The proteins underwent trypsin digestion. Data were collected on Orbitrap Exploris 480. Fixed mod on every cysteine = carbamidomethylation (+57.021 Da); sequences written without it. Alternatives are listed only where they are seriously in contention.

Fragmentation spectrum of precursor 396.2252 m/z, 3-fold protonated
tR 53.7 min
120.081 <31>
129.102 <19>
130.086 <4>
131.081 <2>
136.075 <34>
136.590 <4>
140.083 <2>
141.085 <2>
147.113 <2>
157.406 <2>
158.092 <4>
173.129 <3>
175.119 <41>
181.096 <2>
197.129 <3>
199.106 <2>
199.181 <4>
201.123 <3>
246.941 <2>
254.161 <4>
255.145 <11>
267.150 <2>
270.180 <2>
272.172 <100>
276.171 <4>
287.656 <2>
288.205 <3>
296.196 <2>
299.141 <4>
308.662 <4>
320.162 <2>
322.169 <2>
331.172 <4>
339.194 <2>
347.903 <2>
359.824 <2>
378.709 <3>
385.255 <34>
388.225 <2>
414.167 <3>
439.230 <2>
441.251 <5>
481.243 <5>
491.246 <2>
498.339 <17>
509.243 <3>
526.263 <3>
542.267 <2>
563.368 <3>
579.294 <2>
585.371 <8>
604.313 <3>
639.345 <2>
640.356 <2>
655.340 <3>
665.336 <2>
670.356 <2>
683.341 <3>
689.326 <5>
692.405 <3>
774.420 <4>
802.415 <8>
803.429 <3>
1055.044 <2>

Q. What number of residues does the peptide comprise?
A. It has 9 residues.

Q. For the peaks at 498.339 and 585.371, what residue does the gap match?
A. The gap comes to 87.032. The residue that fits is serine (S), residue mass 87.032.

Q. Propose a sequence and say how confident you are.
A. FKYYSLIPR [near certain, 99%]

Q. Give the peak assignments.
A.
m/z 120.08: immonium F
m/z 136.08: immonium Y
m/z 136.59: y2++
m/z 158.09: y1-NH3
m/z 173.13: SL-CO internal
m/z 175.12: y1
m/z 201.12: SL internal
m/z 254.16: y2-H2O
m/z 255.15: y2-NH3
m/z 272.17: y2
m/z 276.17: b2
m/z 385.26: y3
m/z 414.17: YYS internal
m/z 439.23: b3
m/z 498.34: y4
m/z 585.37: y5
m/z 689.33: b5
m/z 774.42: a6
m/z 802.42: b6